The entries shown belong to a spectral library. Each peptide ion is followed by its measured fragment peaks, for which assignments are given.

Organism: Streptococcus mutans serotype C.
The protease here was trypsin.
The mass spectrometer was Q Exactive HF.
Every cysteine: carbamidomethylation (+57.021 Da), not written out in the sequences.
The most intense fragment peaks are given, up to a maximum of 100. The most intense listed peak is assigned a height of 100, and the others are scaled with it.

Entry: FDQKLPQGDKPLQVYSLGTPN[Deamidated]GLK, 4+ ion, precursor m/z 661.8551
183.149;6,
195.077;5,
201.123;5 (int SL),
204.134;17,
226.118;9 (int PQ),
230.112;13,
235.108;7 (a2),
235.143;6,
240.133;9,
244.093;6 (int DQ),
257.161;5 (int QK),
263.102;20 (b2),
317.218;31 (y3),
339.201;15 (int LPQ),
355.198;8,
383.193;6 (int PN[Deamidated]GL),
391.161;17 (b3),
432.243;18 (y4),
485.264;6,
511.282;20,
519.254;17 (b4),
526.259;5 (int PQGDK),
529.298;100 (y5),
594.328;5,
604.347;5 (a5),
612.337;9 (y6-H2O),
614.328;17 (b5-H2O),
632.339;63 (b5),
651.336;6,
669.357;24 (y7-H2O),
687.364;62 (y7),
725.302;16,
738.398;6 (b20+++),
748.401;6 (b13++),
800.448;22 (y8),
838.383;6,
857.446;5 (b7),
864.453;19,
869.466;14 (y9-H2O),
887.477;50 (y9),
963.517;18,
1029.503;8 (b9),
1032.534;5 (y10-H2O),
1050.534;18 (y10),
1101.555;6,
1231.727;5
How sure: firm